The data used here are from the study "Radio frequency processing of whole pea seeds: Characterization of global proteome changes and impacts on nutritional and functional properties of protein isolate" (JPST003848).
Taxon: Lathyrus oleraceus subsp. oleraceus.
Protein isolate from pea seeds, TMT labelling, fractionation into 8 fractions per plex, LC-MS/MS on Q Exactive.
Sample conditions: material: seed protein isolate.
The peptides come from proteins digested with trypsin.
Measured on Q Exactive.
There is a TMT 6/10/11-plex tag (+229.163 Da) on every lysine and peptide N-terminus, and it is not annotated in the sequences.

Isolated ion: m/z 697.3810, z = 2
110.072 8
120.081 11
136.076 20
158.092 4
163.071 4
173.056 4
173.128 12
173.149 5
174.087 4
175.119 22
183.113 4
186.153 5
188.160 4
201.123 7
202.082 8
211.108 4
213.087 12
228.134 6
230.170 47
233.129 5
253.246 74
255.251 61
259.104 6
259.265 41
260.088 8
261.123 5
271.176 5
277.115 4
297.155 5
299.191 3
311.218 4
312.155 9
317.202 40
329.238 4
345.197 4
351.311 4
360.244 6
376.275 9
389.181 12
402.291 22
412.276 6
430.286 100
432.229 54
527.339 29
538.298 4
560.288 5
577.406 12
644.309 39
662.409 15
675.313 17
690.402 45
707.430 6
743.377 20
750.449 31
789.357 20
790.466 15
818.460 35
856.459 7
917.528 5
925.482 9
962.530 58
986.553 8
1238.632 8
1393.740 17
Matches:
  SDPDVLSYLR [secure]
Modified residues: only the fixed ones
Explained intensity: 34%
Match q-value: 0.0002
From protein: Prolyl endopeptidase (KIW84_066336, A0A9D5ABH3)
Position in protein: 91-100
Organism: Pisum sativum
Neutral mass: 1392.747 Da
Ions assigned: 175.119 -> y1 +R | 538.298 -> y4 +SYL | 750.449 -> y6 +VL | 962.530 -> y8 +PD | 317.202 -> b1 +S | 432.229 -> b2 +D | 644.309 -> b4 +PD | 743.377 -> b5 +V | 856.459 -> b6 +L | 158.092 -> y1-17 | 271.176 -> y2-17 | 925.482 -> b7-18 | 312.155 -> internal-PDV | 136.076 -> imm(Y) | 230.170 -> whole tag